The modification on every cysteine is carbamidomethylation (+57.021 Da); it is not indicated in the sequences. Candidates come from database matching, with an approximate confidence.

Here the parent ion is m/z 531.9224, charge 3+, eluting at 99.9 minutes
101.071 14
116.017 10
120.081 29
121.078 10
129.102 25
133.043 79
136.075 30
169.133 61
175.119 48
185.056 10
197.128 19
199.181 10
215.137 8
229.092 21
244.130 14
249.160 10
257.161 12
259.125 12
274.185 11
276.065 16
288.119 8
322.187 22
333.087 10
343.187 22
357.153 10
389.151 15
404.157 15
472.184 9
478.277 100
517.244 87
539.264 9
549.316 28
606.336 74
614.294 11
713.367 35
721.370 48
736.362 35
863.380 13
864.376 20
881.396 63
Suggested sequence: KDLCPVCDGAGFVR, firm, 99%
Mods: only the fixed ones
Chemical formula: C67H108N20O21S2
Theoretical neutral mass: 1592.7439 Da
Precursor error: +0.9 ppm
Bonds covered: 10 of 13
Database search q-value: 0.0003
Source protein: Uncharacterized protein (LOC112280347, A0A2K1KTD0)
Location: 85-98
Taxon: Physcomitrium patens
Observed mass: 1592.745 Da
Assigned peaks: imm F at 120.081, imm C(cam) at 133.043, PV-CO internal at 169.133, y1 at 175.119, PV internal at 197.128, b2 at 244.130, y2-NH3 at 257.161, b4 2+ at 259.125, y2 at 274.185, CD internal at 276.065, CDG internal at 333.087, DLC internal at 389.151, PVCD internal at 472.184, y4 at 478.277, b4 at 517.244, y10 2+ at 539.264, y5 at 549.316, y6 at 606.336, b5 at 614.294, b6 at 713.367, y7 at 721.370, y8-H2O at 863.380, y8-NH3 at 864.376, y8 at 881.396

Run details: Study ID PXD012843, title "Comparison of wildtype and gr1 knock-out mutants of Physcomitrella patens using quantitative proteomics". Sample origin: Physcomitrium patens. The study asks how loss of the plastid/mitochondrial glutathione reductase GR1 affects the moss proteome and redox balance. Wild-type background (redox sensor line) and gr1 knockout protonema were metabolically labelled with 15N and mixed, under low light or after 1 h of high light, with one label swap per light condition. Experimental condition: material: protonema; treatment: high light; time: 1 h; mixed genotypes: wild type background (plastid roGFP2 sensor line) and gr1 knockout. The proteins underwent trypsin digestion. MS2 spectra: HCD, acquired on Q Exactive.